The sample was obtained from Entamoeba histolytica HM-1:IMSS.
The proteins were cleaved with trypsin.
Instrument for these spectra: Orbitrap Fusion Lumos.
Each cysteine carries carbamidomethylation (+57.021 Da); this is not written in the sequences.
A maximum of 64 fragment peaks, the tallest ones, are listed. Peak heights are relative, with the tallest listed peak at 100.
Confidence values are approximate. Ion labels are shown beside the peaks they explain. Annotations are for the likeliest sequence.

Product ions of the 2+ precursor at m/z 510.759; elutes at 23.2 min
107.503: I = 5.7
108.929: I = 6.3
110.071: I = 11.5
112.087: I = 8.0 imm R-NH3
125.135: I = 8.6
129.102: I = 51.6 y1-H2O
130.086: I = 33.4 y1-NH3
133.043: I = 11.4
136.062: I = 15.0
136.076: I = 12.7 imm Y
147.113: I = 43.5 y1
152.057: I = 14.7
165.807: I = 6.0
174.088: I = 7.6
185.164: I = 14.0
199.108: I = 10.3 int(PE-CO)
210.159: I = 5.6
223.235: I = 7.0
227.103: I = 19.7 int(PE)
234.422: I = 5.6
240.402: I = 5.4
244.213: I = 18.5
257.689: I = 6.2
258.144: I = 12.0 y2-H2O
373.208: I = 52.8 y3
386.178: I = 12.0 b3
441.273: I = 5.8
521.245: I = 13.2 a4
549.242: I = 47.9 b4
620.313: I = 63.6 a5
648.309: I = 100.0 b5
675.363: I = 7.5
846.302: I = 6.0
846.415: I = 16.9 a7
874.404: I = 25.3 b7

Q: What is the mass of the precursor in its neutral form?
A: (m/z − 1.00728) × 2 = 1019.503 Da.

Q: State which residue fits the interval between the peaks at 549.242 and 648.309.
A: The distance between the peaks is 99.067, which fits the residue mass of valine (V), 99.068.

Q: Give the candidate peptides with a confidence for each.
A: RDNYVPEK - 95%

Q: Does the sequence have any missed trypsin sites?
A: 1 missed, following R1.

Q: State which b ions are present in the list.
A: b3, b4, b5 and b7.

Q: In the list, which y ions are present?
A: y1 and y3.